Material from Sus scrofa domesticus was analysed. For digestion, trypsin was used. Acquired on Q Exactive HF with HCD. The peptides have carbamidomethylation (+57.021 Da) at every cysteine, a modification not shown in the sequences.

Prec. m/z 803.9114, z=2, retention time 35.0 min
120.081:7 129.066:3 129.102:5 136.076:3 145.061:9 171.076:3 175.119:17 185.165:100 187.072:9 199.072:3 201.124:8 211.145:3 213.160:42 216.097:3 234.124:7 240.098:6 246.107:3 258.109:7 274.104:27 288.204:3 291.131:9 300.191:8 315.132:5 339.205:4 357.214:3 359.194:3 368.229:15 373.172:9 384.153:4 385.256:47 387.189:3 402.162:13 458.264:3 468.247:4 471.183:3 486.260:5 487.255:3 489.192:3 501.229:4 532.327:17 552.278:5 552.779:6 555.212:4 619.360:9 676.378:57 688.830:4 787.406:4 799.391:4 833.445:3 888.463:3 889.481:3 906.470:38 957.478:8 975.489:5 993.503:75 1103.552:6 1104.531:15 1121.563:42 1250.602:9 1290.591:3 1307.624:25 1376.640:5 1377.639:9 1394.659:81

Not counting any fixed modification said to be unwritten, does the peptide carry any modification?
No reportable modification.

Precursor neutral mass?
Taking the proton mass 1.00728 off the m/z and then multiplying by 2 gives 1605.808 Da.

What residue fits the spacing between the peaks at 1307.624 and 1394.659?
The residue mass of serine (S) is 87.032, which matches the gap of 87.035.

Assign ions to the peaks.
{"y1 +R": 175.119, "y2 +L": 288.204, "y3 +P": 385.256, "y4 +F": 532.327, "y5 +S": 619.360, "y6 +G": 676.378, "y8 +TE": 906.470, "y9 +S": 993.503, "y10 +Q": 1121.563, "y11 +E": 1250.602, "y12 +G": 1307.624, "y13 +S": 1394.659, "b2 +VI": 213.160, "b3 +S": 300.191, "b4 +G": 357.214, "b5 +E": 486.260, "y3-NH3": 368.229, "y7-H2O": 787.406, "y8-H2O": 888.463, "y9-H2O": 975.489, "y10-H2O": 1103.552, "y10-NH3": 1104.531, "y10-H2O 2+": 552.278, "y12-NH3": 1290.591, "y13-H2O": 1376.640, "y13-NH3": 1377.639, "y13-H2O 2+": 688.830, "b4-H2O": 339.205, "b5-H2O": 468.247, "a2": 185.165, "a5": 458.264, "SG internal": 145.061, "GE internal": 187.072, "IS internal": 201.124, "PL internal": 211.145, "QS internal": 216.097, "EQ-H2O internal": 240.098, "EQ internal": 258.109, "SGE internal": 274.104, "GEQ internal": 315.132, "ISGE internal": 387.189, "SGEQ internal": 402.162, "immonium F": 120.081, "y10-H2O 2+ 13C": 552.779}

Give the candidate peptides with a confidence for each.
1. VISGEQSTEGSFPLR (confidence 99%)